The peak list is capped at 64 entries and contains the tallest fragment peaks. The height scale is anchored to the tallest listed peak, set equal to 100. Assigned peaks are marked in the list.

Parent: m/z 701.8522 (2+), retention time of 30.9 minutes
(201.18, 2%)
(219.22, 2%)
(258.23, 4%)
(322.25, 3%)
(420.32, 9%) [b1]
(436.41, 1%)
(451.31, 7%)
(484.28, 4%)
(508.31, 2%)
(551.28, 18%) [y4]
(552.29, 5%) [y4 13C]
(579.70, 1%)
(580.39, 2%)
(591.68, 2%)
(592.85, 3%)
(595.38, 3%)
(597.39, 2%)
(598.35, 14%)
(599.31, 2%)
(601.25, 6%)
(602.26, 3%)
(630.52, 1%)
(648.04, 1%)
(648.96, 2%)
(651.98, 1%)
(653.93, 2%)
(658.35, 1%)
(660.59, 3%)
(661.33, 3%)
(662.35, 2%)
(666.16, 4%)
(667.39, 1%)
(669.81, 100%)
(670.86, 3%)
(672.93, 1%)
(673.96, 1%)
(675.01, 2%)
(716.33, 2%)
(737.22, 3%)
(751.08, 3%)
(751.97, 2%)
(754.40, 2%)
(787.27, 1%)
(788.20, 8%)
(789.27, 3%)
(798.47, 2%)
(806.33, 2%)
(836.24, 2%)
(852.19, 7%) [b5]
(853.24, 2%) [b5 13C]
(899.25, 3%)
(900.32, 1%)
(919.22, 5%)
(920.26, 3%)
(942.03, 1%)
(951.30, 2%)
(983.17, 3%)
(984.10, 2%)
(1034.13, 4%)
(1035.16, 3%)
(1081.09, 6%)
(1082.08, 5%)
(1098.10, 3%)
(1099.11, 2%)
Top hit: (itraq8)-DM(ox)VADFQTR (confidence 0.90)
Bond coverage: 2 of 8; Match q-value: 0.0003; Measured neutral mass: 1401.690 Da; Residues whose order the peaks leave open: M2-D5, F6-R9

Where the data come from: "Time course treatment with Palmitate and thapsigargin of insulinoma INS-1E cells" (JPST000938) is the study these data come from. The sample was prepared from Rattus rattus. The sample: material: INS-1E insulinoma cells; strain: INS-1E. The protein sample was treated with trypsin for digestion. The spectra come from LTQ Orbitrap Velos, and fragmentation was by CID. Fragment masses are of low resolution, good to about 0.5 m/z.